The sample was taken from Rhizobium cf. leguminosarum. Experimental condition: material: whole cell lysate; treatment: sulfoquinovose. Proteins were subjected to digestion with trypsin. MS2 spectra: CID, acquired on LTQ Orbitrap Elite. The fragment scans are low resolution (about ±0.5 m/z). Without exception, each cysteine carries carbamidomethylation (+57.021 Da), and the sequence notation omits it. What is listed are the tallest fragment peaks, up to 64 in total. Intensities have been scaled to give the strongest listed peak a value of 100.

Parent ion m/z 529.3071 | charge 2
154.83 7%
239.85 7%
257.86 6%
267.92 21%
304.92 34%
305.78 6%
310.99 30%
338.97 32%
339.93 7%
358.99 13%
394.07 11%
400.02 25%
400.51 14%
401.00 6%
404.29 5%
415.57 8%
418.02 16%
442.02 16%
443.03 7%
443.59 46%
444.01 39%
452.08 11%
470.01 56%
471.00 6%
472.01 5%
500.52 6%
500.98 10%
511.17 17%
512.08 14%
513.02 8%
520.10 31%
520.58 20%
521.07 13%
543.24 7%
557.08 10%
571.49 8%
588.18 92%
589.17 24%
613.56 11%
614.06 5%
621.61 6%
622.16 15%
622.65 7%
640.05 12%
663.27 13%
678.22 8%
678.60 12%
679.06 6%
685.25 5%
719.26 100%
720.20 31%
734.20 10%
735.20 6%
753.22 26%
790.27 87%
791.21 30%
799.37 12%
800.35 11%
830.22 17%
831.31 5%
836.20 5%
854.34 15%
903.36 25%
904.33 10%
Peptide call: GPLAMGLLTGK
Confidence in the match: high
PTMs: none; Elemental formula: C47H84N12O13S; Precursor mass error: -0.5 ppm; Matched intensity: 65%; Backbone bonds with an ion: 8 of 10; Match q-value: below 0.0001; Observed mass: 1056.600 Da; Order not fixed by the main ion series: G6-L7, G10-K11
Assignments:
m/z 154.83: b2
m/z 239.85: a3
m/z 267.92: b3
m/z 304.92: y3
m/z 310.99: a4
m/z 338.97: b4
m/z 400.02: y4-H2O
m/z 418.02: y4
m/z 442.02: a5
m/z 452.08: b5-H2O or y9^2+
m/z 470.01: b5
m/z 471.00: b5 isotope
m/z 500.52: y10^2+
m/z 520.10: prec-H2O^2+
m/z 588.18: y6
m/z 589.17: y6 isotope
m/z 622.16: b7-H2O
m/z 640.05: b7
m/z 719.26: y7
m/z 720.20: y7 isotope
m/z 753.22: b8
m/z 790.27: y8
m/z 791.21: y8 isotope
m/z 836.20: b9-H2O
m/z 854.34: b9
m/z 903.36: y9
m/z 904.33: y9 isotope